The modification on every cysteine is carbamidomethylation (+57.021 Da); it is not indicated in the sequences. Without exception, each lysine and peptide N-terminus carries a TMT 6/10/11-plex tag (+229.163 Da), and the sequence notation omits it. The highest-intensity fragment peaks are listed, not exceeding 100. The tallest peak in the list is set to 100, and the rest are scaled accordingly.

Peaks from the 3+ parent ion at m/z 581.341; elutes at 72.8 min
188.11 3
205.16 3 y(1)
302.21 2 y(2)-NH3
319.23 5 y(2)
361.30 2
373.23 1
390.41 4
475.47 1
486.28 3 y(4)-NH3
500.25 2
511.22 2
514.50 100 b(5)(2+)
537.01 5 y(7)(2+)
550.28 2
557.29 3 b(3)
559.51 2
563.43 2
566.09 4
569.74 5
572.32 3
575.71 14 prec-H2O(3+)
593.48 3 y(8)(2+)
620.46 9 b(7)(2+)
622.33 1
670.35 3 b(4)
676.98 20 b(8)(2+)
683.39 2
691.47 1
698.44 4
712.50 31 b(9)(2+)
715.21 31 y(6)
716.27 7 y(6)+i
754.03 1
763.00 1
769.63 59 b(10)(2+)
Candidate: MPVIKPDIANW
Estimated confidence: 99%
PTMs: only the fixed ones | Elemental formula: C76[13C]8H134N16[15N]2O19S | Backbone bonds with an ion: 7 of 10 | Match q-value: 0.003 | Protein match: Propionyl-CoA carboxylase alpha chain, mitochondrial (PCCA, P05165) | Location: 549-559 | Species: Homo sapiens | Specificity: one end was not made by the enzyme

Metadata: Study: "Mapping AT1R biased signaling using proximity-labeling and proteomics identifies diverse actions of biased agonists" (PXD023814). Source organism: Homo sapiens. Conditions of this sample: material: cells (streptavidin-enriched proximity-labeled proteins); genotype: doxycycline-inducible AT1R-APEX overexpression; extract: biotin-streptavidin enrichment; method: TMT multiplexed labeling, Orbitrap. The protein sample was treated with trypsin for digestion. Ion dissociation was performed by CID. Low-resolution MS/MS; allow 0.5 m/z on fragment masses.